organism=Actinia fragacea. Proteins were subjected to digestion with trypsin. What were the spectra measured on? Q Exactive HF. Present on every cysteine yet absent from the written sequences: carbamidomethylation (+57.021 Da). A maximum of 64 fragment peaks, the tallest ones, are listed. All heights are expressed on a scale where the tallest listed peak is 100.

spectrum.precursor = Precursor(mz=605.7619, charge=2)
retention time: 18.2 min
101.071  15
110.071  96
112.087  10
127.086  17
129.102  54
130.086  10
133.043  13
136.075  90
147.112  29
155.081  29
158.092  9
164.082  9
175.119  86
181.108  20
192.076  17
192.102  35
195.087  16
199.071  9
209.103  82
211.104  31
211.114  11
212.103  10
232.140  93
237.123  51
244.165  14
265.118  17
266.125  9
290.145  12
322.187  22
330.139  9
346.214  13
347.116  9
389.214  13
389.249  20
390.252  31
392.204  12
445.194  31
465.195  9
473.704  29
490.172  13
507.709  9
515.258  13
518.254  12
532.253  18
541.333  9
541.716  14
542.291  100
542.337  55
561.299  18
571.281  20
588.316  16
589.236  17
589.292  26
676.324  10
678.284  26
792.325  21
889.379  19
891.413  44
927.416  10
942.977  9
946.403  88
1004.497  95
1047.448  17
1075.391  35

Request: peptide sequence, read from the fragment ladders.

The precursor's neutral mass is 1209.509 Da, given m/z 605.7619 and charge 2+.

y ions, from the C-terminus, starting at water plus a proton (19.018):
y1 175.119: +156.101 = R
y2 290.145: +115.026 = D
y3 389.214: +99.069 = V
y4 518.254: +129.040 = E
y5 678.284: +160.030 = C(+57.02)
y6 792.325: +114.041 = N
y7 889.379: +97.054 = P
y8 946.403: +57.024 = G
y9 1047.448: +101.045 = T
The whole peptide (MH+) lies 163.07 above the last y ion, matching Y

The peptide in the match is YTGPNCEVDR, at 1209.508 Da by calculation.

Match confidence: 99%
Peaks accounted for:
136.075	Y immonium
946.403	y8+
175.119	y1+
237.123	a2+
445.194	y7++
473.704	y8++
678.284	y5+
792.325	y6+
889.379	y7+
1047.448	y9+
265.118	b2+
133.043	C(cam) immonium
389.214	y3+
518.254	y4+
290.145	y2+
112.087	R-NH3 immonium
158.092	y1-NH3+
465.195	y8-NH3++